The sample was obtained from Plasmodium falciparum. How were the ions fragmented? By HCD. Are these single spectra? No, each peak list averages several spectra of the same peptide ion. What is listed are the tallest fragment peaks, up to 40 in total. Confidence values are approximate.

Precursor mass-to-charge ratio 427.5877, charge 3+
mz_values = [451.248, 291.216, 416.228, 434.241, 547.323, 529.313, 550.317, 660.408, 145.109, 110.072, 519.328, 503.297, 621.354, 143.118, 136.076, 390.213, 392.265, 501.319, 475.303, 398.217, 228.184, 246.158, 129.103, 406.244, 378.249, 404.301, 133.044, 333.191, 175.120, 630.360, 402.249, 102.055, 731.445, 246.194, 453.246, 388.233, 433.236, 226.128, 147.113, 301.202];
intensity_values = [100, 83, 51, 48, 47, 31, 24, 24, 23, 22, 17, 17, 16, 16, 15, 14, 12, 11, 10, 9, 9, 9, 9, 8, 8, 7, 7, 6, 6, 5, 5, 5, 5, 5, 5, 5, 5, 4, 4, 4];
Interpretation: [iTRAQ4plex]-TSTILAVC[Carbamidomethyl]K[iTRAQ4plex]
Confidence: 99%
Theoretical neutral mass: 1279.7413 Da | Share of listed intensity explained: 72% | Backbone bonds with an ion: 8 of 8 | Order taken from the database: none
Peaks accounted for:
- 451.248: y2
- 291.216: y1
- 416.228: b3-H2O
- 434.241: b3
- 547.323: b4
- 529.313: b4-H2O
- 550.317: y3
- 660.408: b5
- 145.109: cleaved tag
- 519.328: a4
- 621.354: y4
- 246.158: b1
- 406.244: a3
- 133.044: C(cam) immonium
- 333.191: b2
- 731.445: b6
- 433.236: y2-H2O
- 226.128: y2++